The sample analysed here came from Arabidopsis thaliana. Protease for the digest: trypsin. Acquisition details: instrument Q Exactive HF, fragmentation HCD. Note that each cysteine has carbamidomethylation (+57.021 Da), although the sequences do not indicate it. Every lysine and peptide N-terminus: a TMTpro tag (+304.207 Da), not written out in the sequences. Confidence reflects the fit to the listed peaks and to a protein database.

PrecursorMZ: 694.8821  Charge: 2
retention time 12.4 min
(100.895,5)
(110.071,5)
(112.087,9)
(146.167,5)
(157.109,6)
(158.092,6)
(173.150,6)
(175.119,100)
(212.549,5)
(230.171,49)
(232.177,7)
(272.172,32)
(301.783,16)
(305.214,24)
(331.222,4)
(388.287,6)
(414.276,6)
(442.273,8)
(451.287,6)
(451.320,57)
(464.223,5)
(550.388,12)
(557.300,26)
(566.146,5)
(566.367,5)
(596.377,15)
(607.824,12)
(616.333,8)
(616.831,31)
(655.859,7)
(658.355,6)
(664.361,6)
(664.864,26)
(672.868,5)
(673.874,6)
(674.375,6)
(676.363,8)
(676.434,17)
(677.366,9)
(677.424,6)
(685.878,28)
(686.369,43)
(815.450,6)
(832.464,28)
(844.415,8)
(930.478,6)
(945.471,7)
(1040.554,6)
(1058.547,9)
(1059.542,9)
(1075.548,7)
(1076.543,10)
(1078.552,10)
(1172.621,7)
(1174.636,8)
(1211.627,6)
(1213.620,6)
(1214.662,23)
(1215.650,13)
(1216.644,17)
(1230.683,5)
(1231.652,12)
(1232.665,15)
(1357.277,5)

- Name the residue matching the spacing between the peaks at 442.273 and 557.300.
  Observed 115.027, residue mass 115.027, matched to aspartate (D).

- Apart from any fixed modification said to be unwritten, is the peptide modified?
  No reportable modification.

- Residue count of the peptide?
  9 amino acid residues.

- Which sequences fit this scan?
  1) HDSAETIRR (prob. 98%)

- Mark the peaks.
  imm. H 110.071, imm. R-NH3 112.087, y1-H2O 157.109, y1-NH3 158.092, y1 175.119, whole tag 305.214, y2 331.222, a1 414.276, b1 442.273, b6-H2O++ 464.223, b2 557.300, b8++ 607.824, a3 616.333, parent-H2O++ 685.878, parent-NH3++ 686.369, y7-NH3 815.450, y7 832.464, b5 844.415, y8-NH3 930.478, b6 945.471, b7 1058.547, b7 iso1 1059.542, b8 1214.662